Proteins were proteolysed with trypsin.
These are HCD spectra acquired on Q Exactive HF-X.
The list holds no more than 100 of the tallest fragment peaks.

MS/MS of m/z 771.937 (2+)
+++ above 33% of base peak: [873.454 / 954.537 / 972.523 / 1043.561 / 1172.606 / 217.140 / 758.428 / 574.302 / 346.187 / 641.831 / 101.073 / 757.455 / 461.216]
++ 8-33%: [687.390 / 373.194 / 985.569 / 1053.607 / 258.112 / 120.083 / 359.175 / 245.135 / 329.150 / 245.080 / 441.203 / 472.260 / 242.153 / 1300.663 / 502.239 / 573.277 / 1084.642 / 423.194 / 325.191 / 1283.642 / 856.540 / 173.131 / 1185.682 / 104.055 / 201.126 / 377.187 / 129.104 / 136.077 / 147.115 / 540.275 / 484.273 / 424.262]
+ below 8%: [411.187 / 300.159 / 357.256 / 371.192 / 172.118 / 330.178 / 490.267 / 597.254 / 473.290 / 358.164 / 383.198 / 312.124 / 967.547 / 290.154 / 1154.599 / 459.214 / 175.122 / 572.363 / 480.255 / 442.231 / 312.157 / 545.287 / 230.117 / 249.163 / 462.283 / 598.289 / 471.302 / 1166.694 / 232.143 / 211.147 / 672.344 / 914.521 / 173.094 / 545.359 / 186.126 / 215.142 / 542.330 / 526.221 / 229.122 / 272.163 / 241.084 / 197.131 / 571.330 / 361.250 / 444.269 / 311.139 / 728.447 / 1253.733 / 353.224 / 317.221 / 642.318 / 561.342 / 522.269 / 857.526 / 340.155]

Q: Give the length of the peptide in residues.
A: The peptide has 15 residues.

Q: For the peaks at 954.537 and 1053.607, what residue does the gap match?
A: The gap comes to 99.070. The residue that fits is valine (V), residue mass 99.068.

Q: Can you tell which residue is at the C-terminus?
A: Lysine [K].

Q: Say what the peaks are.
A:
147.115,y1 +K
357.256,y3 +PL
471.302,y4 +N
542.330,y5 +A
728.447,y7 +SV
954.537,y9 +PE
1053.607,y10 +V
1166.694,y11 +I
1253.733,y12 +S
290.154,b3 +AAF
377.187,b4 +S
490.267,b5 +I
129.104,y1-H2O
359.175,b4-H2O
472.260,b5-H2O
571.330,b6-H2O
120.083,imm F

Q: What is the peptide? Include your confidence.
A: AAFSIVPESVANPLK, 99%

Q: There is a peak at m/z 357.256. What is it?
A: Assignment for m/z 357.256: y3, i.e. the last 3 residues (PLK), charge 1+.